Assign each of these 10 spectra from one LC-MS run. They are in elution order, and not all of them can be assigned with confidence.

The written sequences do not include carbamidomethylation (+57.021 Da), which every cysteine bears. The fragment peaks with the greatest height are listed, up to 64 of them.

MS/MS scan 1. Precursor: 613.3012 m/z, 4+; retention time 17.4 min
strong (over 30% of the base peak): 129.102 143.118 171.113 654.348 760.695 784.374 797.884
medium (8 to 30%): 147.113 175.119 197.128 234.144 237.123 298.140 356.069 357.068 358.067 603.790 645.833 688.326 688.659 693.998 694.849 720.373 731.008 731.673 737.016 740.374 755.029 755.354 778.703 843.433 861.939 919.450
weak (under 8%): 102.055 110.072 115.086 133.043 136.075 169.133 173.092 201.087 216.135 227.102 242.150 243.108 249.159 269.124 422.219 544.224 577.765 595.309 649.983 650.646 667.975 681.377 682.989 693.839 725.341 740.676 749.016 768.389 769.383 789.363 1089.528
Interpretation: VAAENQDKDGDQNLRDQIQHR (99%)
Theoretical neutral mass: 2449.1694 Da | Precursor error: +2.6 ppm | Matched intensity: 58% | Residues whose order the peaks leave open: N5-Q6, G10-D11, Q12-D16, Q17-H20
Peak identities: E immonium at 102.06, H immonium at 110.07, a(2) at 143.12, b(2) at 171.11, int AE-CO at 173.09, y(1) at 175.12, int AE at 201.09, b(3) at 242.15, int NQ at 243.11, y(10)-NH3 2+ at 645.83, y(10) 2+ at 654.35, y(5) at 681.38, y(17) 3+ at 694.00, y(18) 3+ at 737.02, y(12) 2+ at 740.37, y(19) 3+ at 760.70, y(20) 3+ at 784.37, y(13) 2+ at 797.88, y(14) 2+ at 861.94, y(15) 2+ at 919.45

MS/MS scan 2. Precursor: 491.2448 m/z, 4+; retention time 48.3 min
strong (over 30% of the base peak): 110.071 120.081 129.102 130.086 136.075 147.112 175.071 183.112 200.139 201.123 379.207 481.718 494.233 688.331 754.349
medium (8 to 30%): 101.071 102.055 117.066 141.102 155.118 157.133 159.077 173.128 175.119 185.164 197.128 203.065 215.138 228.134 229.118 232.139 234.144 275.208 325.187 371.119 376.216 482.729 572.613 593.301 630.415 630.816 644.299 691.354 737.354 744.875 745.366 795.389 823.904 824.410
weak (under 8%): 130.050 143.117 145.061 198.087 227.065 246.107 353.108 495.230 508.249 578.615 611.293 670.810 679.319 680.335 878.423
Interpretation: LDSGTLDERFHSLDAASK (99%)
Theoretical neutral mass: 1960.9490 Da | Precursor error: +0.5 ppm | Matched intensity: 49% | Residues whose order the peaks leave open: L1-D2, E8-R9, F10-H11, S12-D14
Peak identities: E immonium at 102.06, H immonium at 110.07, F immonium at 120.08, y(1)-H2O at 129.10, y(1)-NH3 at 130.09, y(1) at 147.11, a(2) at 201.12, b(2) at 229.12, y(2) at 234.14, int SGT at 246.11, y(4) at 376.22, b(9) 2+ at 494.23, y(16) 3+ at 578.62, y(11) 2+ at 630.82, b(12)-H2O 2+ at 670.81, y(12)-H2O 2+ at 679.32, y(12) 2+ at 688.33, y(7) at 691.35, y(13) 2+ at 744.88, y(14) 2+ at 795.39, y(15) 2+ at 823.90, y(15) 2+ iso1 at 824.41

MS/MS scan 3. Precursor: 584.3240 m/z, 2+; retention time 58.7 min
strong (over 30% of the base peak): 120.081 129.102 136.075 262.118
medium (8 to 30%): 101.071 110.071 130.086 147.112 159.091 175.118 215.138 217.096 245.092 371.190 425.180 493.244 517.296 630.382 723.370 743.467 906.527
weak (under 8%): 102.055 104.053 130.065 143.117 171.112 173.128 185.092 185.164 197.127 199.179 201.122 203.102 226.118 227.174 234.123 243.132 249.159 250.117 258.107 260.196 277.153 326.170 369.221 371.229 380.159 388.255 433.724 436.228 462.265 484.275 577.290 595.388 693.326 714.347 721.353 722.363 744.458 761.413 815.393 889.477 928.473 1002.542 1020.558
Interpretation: FNYIIEQIK (70%) / FNYLLEQLK (25%)
Peak identities, taking the likeliest candidate: Q immonium at 101.07, E immonium at 102.06, F immonium at 120.08, y(1)-H2O at 129.10, y(1)-NH3 at 130.09, Y immonium at 136.08, y(1) at 147.11, int II-CO at 199.18, int IE-CO at 215.14, int II at 227.17, a(2) at 234.12, int IE at 243.13, b(2)-NH3 at 245.09, int YI-CO at 249.16, int EQ at 258.11, y(2) at 260.20, b(2) at 262.12, int YI at 277.15, int IEQ at 371.19, y(3)-NH3 at 371.23, y(3) at 388.26, b(3) at 425.18, int IIEQ at 484.28, y(4) at 517.30, y(5) at 630.38, y(6) at 743.47, y(7) at 906.53

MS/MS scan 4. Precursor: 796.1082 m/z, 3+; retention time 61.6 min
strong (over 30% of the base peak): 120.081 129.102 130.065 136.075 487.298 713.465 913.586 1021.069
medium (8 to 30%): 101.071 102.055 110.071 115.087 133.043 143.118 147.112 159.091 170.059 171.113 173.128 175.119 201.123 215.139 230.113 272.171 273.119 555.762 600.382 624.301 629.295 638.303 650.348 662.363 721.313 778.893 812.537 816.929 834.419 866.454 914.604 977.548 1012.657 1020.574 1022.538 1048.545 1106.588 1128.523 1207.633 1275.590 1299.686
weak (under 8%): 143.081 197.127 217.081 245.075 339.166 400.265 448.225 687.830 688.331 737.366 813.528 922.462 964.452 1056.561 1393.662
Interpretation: AGTLSTTGHSTNFVVTVLLPSKR (90%)
Theoretical neutral mass: 2385.3016 Da | Precursor error: +0.5 ppm | Matched intensity: 49% | Residues whose order the peaks leave open: A1-T3, L4-N12, P20-K22
Peak identities: a(2) at 101.07, H immonium at 110.07, F immonium at 120.08, int LS-CO at 173.13, y(1) at 175.12, int TL-H2O at 197.13, int LS at 201.12, int TL at 215.14, b(3) at 230.11, b(10)-H2O 2+ at 448.23, y(4) at 487.30, b(12)-H2O 2+ at 555.76, y(5) at 600.38, b(13)-H2O 2+ at 629.30, b(13) 2+ at 638.30, b(14) 2+ at 687.83, b(14) 2+ iso1 at 688.33, y(6) at 713.47, b(15) 2+ at 737.37, b(16)-H2O 2+ at 778.89, y(7) at 812.54, y(8) at 913.59, y(9) at 1012.66, b(22) 2+ at 1106.59, b(12) at 1128.52, b(13) at 1275.59

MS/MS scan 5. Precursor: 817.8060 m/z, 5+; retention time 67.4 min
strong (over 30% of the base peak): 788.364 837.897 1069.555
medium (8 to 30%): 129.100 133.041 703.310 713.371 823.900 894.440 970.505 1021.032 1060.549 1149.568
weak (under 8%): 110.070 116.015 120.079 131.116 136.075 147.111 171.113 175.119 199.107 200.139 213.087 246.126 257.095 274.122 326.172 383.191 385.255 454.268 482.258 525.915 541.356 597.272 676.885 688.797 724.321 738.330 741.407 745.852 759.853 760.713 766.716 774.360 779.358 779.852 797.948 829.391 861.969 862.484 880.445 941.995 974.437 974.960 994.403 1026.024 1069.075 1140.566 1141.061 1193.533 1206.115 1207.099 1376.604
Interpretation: KAPDAGGCLHADPDLGVLCPTGCQLQ[Deamidated]EALLQQERPIR (80%) / KAPDAGGCLHADPDLGVLCPTGCQLQEALLQ[Deamidated]QERPIR (10%) / KAPDAGGCLHADPDLGVLCPTGCQLQEALLQQ[Deamidated]ERPIR (10%)
Peak identities, taking the likeliest candidate: H immonium at 110.07, C(cam) immonium at 133.04, int LG at 171.11, y(1) at 175.12, int PT at 199.11, b(2) at 200.14, int PD at 213.09, int CL-CO at 246.13, int CL at 274.12, int PDL at 326.17, int PDLG at 383.19, y(3) at 385.26, int PDLGV at 482.26, b(16) 3+ at 525.92, y(4) at 541.36, b(12) 2+ at 597.27, y(11) 2+ at 676.89, b(14) 2+ at 703.31, y(18) 3+ at 713.37, y(12) 2+ at 741.41, b(15) 2+ at 759.85, y(19) 3+ at 766.72, b(16)-H2O 2+ at 779.36, b(16)-NH3 2+ at 779.85, b(16) 2+ at 788.36, y(13) 2+ at 797.95, b(17)-NH3 2+ at 829.39, b(17) 2+ at 837.90, b(18) 2+ at 894.44, y(15) 2+ at 942.00, y(16) 2+ at 970.51, y(17) 2+ at 1021.03, y(18)-H2O 2+ at 1060.55, y(18) 2+ at 1069.56, y(19)-H2O 2+ at 1140.57, y(19)-NH3 2+ at 1141.06, y(19) 2+ at 1149.57, b(12) at 1193.53, y(20) 2+ at 1206.12

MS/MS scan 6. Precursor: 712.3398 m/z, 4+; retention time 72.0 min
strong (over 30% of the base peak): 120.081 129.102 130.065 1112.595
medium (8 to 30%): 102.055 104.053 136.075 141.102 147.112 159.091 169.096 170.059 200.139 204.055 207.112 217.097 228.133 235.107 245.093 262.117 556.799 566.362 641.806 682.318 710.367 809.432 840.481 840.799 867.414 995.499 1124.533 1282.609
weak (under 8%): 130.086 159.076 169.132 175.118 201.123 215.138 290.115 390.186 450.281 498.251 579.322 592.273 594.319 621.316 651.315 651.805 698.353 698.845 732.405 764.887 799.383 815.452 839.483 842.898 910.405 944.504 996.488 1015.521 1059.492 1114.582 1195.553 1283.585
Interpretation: FNDGDSGEKLVSAMISAEGEVMEFRK (90%)
Theoretical neutral mass: 2845.3262 Da | Precursor error: +1.4 ppm | Matched intensity: 44% | Residues whose order the peaks leave open: F1-N2, D3-V11, A13-M14, S16-A17, G19-E20, F24-R25
Peak identities: E immonium at 102.06, M immonium at 104.05, F immonium at 120.08, y(1)-H2O at 129.10, y(1)-NH3 at 130.09, y(1) at 147.11, b(2)-NH3 at 245.09, b(2) at 262.12, int SAM at 290.12, y(3) at 450.28, y(8) 2+ at 498.25, y(4) at 579.32, y(11) 2+ at 641.81, b(13)-H2O 2+ at 651.81, y(12) 2+ at 698.35, y(5) at 710.37, y(14) 2+ at 799.38, y(6) at 809.43, y(15) 2+ at 842.90, y(8) at 995.50, y(9) at 1124.53, y(11) at 1282.61

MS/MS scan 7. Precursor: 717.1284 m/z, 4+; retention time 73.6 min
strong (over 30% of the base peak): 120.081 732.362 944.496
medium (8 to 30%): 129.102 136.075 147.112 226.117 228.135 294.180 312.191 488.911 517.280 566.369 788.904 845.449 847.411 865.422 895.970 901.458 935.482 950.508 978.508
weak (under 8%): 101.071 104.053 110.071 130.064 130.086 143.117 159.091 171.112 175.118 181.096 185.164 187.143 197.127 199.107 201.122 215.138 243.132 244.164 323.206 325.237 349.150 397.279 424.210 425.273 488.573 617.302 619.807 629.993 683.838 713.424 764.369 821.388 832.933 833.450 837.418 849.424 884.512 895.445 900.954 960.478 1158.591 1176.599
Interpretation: SRLEMFTLPTLLPQVSTTFADERGR (99%)
Theoretical neutral mass: 2864.4855 Da | Precursor error: -0.3 ppm | Matched intensity: 76% | Residues whose order the peaks leave open: S1-M5, V15-D21, R23-G24
Peak identities: Q immonium at 101.07, M immonium at 104.05, F immonium at 120.08, y(3) 3+ at 130.09, int PT-CO at 171.11, y(1) at 175.12, int PT-H2O at 181.10, int TL-CO at 187.14, int TL-H2O at 197.13, int PT at 199.11, int TL at 215.14, int PQ at 226.12, int QV at 228.14, int LE at 243.13, int TLP-H2O at 294.18, int TLP at 312.19, b(7)-H2O 2+ at 424.21, int LPTL at 425.27, y(13) 3+ at 488.57, y(4) at 517.28, b(5) at 617.30, y(11) 2+ at 619.81, y(17) 3+ at 629.99, y(12) 2+ at 683.84, y(13) 2+ at 732.36, b(6) at 764.37, y(14) 2+ at 788.90, y(15) 2+ at 845.45, b(7)-H2O at 847.41, b(7) at 865.42, y(16) 2+ at 895.97, y(17)-H2O 2+ at 935.48, y(17) 2+ at 944.50, a(8) at 950.51, b(8)-H2O at 960.48, b(8) at 978.51, b(10)-H2O at 1158.59, b(10) at 1176.60

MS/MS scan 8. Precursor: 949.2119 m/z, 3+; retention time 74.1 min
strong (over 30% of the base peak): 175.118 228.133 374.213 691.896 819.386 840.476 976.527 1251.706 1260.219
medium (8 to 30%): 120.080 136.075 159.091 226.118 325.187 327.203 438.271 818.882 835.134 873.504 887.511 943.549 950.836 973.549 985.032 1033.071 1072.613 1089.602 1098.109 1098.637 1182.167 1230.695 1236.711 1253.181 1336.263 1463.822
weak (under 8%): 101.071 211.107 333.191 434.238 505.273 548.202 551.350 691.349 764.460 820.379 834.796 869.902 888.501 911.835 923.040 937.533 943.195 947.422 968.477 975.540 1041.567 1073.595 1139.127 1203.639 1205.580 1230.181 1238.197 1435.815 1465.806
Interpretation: LNVPQVLLPFGREPGRVPFLLEAQR (90%)
Theoretical neutral mass: 2844.6127 Da | Precursor error: +0.4 ppm | Matched intensity: 72% | Residues whose order the peaks leave open: L1-N2, P4-V6, P9-E13, P14-R16, P18-E22, A23-Q24
Peak identities: Q immonium at 101.07, F immonium at 120.08, y(1) at 175.12, b(2)-NH3 at 211.11, int PQ at 226.12, b(2) at 228.13, int VPQ at 325.19, b(3) at 327.20, y(3) at 374.21, int PQVL at 438.27, int PQVLL at 551.35, y(12) 2+ at 691.90, b(7) at 764.46, y(22) 3+ at 840.48, y(23) 3+ at 873.50, b(16) 2+ at 887.51, precursor-H2O 3+ at 943.20, precursor-NH3 3+ at 943.55, y(8) at 973.55, y(17)-NH3 2+ at 976.53, y(17) 2+ at 985.03, y(18)-NH3 2+ at 1033.07, y(18) 2+ at 1041.57, y(9) at 1072.61, y(19)-NH3 2+ at 1089.60, y(19) 2+ at 1098.11, y(20)-NH3 2+ at 1139.13, b(22) 2+ at 1236.71, y(22)-NH3 2+ at 1251.71, y(22) 2+ at 1260.22, b(24) 2+ at 1336.26, b(13) at 1463.82

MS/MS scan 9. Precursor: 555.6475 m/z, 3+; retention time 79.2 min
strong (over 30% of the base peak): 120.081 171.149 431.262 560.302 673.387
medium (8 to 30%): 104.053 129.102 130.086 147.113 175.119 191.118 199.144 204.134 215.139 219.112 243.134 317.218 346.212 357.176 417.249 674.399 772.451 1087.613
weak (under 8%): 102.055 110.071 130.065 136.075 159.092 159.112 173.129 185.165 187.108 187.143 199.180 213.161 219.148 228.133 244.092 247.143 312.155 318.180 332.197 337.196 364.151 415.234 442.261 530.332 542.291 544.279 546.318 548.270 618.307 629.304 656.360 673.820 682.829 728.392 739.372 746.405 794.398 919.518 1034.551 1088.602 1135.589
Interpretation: VVFALTDFVIENLGK (99%)
Theoretical neutral mass: 1663.9185 Da | Precursor error: +1.3 ppm | Matched intensity: 84% | Residues whose order the peaks leave open: none
Peak identities: E immonium at 102.06, F immonium at 120.08, y(1)-H2O at 129.10, y(1)-NH3 at 130.09, y(1) at 147.11, y(3) 2+ at 159.11, a(2) at 171.15, int VI-CO at 185.17, y(2)-NH3 at 187.11, int LT-CO at 187.14, int FA-CO at 191.12, b(2) at 199.14, y(2) at 204.13, int VI at 213.16, int LT at 215.14, int FA at 219.11, int VF-CO at 219.15, int NL at 228.13, int IE at 243.13, int EN at 244.09, int VF at 247.14, y(3) at 317.22, int VFA at 318.18, int FAL at 332.20, y(6) 2+ at 337.20, b(3) at 346.21, int IEN at 357.18, int TDF at 364.15, b(4) at 417.25, y(4) at 431.26, b(5) at 530.33, y(5)-H2O at 542.29, y(5) at 560.30, y(6)-NH3 at 656.36, y(6) at 673.39, b(7)-H2O at 728.39, b(7) at 746.41, y(7) at 772.45, y(8) at 919.52, y(9) at 1034.55, b(10)-H2O at 1087.61, y(10) at 1135.59

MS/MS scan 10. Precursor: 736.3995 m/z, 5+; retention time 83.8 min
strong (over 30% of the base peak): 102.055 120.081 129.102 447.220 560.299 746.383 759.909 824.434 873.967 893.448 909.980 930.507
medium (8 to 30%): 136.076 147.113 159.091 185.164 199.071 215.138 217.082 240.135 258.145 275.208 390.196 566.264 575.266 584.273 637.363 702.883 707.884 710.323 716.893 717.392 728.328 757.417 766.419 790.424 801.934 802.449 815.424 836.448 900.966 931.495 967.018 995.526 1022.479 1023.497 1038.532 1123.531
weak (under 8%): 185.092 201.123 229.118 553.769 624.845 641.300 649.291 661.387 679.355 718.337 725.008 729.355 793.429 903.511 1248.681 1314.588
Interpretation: EKEILLSNAHIPSVASEIVENMLEKLESAVEKK (99%)
Theoretical neutral mass: 3676.9597 Da | Precursor error: +0.4 ppm | Matched intensity: 56% | Residues whose order the peaks leave open: E1-K2, E3-I11, P12-S13, S16-E17, L23-K25, S28-E31
Peak identities: a(1) at 102.06, y(1)-H2O at 129.10, y(1) at 147.11, b(3)-H2O 2+ at 185.09, int SE-H2O at 199.07, int LS at 201.12, int SE at 217.08, int VE at 229.12, b(2)-H2O at 240.14, b(2) at 258.15, y(2) at 275.21, b(11) 2+ at 624.85, y(11) 2+ at 637.36, y(6) at 661.39, y(12) 2+ at 702.88, b(13)-H2O 2+ at 707.88, b(13) 2+ at 716.89, b(14)-H2O 2+ at 757.42, y(13) 2+ at 759.91, b(14) 2+ at 766.42, y(7) at 790.42, b(15)-NH3 2+ at 793.43, b(15) 2+ at 801.93, y(14)-H2O 2+ at 815.42, y(14) 2+ at 824.43, b(16)-H2O 2+ at 836.45, y(15) 2+ at 873.97, b(17)-H2O 2+ at 900.97, y(8) at 903.51, b(17) 2+ at 909.98, y(16) 2+ at 930.51, y(18) 2+ at 1038.53, b(11) at 1248.68

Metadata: Sample: Homo sapiens. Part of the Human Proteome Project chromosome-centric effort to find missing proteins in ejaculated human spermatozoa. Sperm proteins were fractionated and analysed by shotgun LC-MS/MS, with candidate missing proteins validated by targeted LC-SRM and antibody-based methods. Sample details: material: ejaculated spermatozoa. Enzymatic digestion was performed using trypsin. Dissociation method: HCD.